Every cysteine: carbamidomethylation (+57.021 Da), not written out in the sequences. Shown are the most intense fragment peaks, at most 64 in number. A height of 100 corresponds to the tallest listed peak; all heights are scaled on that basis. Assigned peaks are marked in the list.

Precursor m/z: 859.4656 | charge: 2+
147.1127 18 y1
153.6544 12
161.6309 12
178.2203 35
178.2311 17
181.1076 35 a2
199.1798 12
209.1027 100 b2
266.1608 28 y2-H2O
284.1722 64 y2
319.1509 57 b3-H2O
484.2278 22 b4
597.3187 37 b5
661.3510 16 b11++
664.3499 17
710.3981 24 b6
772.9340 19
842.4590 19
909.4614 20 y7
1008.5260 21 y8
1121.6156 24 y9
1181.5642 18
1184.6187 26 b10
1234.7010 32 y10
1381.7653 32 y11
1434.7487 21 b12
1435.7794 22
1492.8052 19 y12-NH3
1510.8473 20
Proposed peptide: HAQFLLVNFNHIHK
Probability: 99%
Alternatives: none in contention
Modified residues: none; Theoretical neutral mass: 1716.9212 Da; Intensity explained: 74%; Bond coverage: 10 of 13; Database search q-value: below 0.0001; Species: Homo sapiens; Precursor neutral mass: 1716.917 Da

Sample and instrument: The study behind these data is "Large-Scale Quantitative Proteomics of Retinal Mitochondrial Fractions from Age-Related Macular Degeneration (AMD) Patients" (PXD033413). Organism(s): Homo sapiens. The sample: material: retinal pigment epithelium, organelle-enriched fraction; clinical group: no AMD (Minnesota Grading System stage 1). Proteolytic enzyme: trypsin. Measurements were performed with Orbitrap Fusion Lumos as the instrument.